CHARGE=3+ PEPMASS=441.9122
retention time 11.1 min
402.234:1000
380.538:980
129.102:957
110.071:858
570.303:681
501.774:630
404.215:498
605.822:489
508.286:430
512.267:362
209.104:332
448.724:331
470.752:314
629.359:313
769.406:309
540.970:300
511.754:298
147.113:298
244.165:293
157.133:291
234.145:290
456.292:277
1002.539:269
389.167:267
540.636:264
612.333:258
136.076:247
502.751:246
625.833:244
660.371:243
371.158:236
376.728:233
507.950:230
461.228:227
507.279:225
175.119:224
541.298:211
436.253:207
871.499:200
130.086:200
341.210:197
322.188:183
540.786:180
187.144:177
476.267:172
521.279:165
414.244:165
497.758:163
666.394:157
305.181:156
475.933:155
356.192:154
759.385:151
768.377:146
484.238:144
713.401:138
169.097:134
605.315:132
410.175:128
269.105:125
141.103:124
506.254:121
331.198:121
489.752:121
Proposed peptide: IAHMVDRGISPK
Confidence: secure, 99%
Modified residues: none; Chemical formula: C57H98N18O16S; Monoisotopic mass: 1322.7129 Da; Intensity explained: 41%; Bond coverage: 7 of 11; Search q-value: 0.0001; Source protein: DNA 3'-5' helicase (Amuc_0971, B2UQR8); Taxon: Akkermansia muciniphila; Order not shown by the fragments: V5-I9
Annotation: y(10)+++ at 380.538, y(1)-H2O at 129.102, Imm-H at 110.071, y(10)++ at 570.303, y(9)++ at 501.774, y(11)+++ at 404.215, y(11)++ at 605.822, y(1) at 147.113, y(2) at 244.165, a(2) at 157.133, y(9) at 1002.539, y(8)++ at 436.253, y(8) at 871.499, y(1)-NH3 at 130.086, b(3) at 322.188, b(10)++ at 540.786, RGIS internal at 414.244, y(3) at 331.198

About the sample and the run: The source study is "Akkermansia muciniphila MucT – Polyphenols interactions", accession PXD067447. The sample analysed here came from Akkermansia muciniphila ATCC BAA-835. Experimental condition: strain: MucT (ATCC BAA-835); material: cells; medium: basal medium; treatment: vehicle control; time: 12 h. Peptides were generated by digestion with trypsin. Acquisition details: instrument Orbitrap Exploris 480, fragmentation HCD.